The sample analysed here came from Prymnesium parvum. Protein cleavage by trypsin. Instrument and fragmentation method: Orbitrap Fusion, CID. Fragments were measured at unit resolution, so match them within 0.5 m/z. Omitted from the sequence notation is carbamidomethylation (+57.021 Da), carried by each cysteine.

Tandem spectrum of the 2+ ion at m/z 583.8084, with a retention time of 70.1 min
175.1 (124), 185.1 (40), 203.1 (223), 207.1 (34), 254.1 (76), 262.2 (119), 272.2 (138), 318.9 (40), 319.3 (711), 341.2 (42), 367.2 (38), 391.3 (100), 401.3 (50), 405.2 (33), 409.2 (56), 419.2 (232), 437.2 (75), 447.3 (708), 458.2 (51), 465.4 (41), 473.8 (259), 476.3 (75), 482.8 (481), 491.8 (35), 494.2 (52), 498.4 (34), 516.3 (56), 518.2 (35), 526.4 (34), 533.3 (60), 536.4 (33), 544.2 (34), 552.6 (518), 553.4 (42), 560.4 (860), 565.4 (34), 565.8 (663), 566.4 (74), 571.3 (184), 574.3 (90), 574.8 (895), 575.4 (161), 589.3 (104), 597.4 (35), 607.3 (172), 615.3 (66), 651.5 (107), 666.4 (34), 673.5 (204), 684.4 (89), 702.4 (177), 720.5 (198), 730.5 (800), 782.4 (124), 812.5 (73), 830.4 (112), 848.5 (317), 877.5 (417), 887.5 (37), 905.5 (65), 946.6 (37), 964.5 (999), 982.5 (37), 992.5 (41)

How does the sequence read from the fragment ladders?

From precursor m/z 583.8084 and charge 2+, the neutral mass comes to 1165.602 Da.

y series (read from the C-terminus; start 19.018, water plus a proton):
y ion 319.3: +300.3 = tentatively H + Y, or N + W, order unknown
y ion 447.3: +128.0 = K/Q
y ion 560.4: +113.1 = L/I
y ion 673.5: +113.1 = L/I
y ion 730.5: +57.0 = G
y ion 877.5: +147.0 = F
y ion 964.5: +87.0 = S
Whole peptide (MH+) minus the last y ion: 202.1 = tentatively A + M, or D + S, or T + T, order unknown

Start at 1.007 (a proton) and follow the b series from the N-terminus:
b2 203.1: +202.1 = tentatively A + M, or D + S, or T + T, order unknown
b4 437.2: +234.1 = tentatively A + Y, or F + S, or H + P, or M(+15.99) + S, order unknown
b5 494.2: +57.0 = G
b6 607.3: +113.1 = L/I
b7 720.5: +113.2 = L/I
b8 848.5: +128.0 = K/Q
b9 905.5: +57.0 = G
b10 992.5: +87.0 = S
Last b ion to whole peptide (MH+, less water): 156.1 = R

From these steps alone: [202.1 Da]SFGLL(K/Q)GSR. Leu and Ile weigh the same, so both are written L.

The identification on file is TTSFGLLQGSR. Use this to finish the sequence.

202.1 Da is TT, whose residues add up to 202.095.
The whole peptide comes to 1165.609 Da, against 1165.602 measured.

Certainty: firm
Labelled peaks:
y3 319.3
y4 447.3
y5 560.4
y6 673.5
y7 730.5
y8 877.5
y9 964.5
y9^2+ 482.8
y10^2+ 533.3
b2 203.1
b4 437.2
b5 494.2
b6 607.3
b7 720.5
b8 848.5
b9 905.5
b10 992.5
y9-H2O 946.6
b2-H2O 185.1
b3-H2O 272.2
b4-H2O 419.2
b5-H2O 476.3
b6-H2O 589.3
b7-H2O 702.4
b8-H2O 830.4
b9-H2O 887.5
a4 409.2
y1 or a2 175.1
y2 or a3 262.2
precursor-H2O^2+ 574.8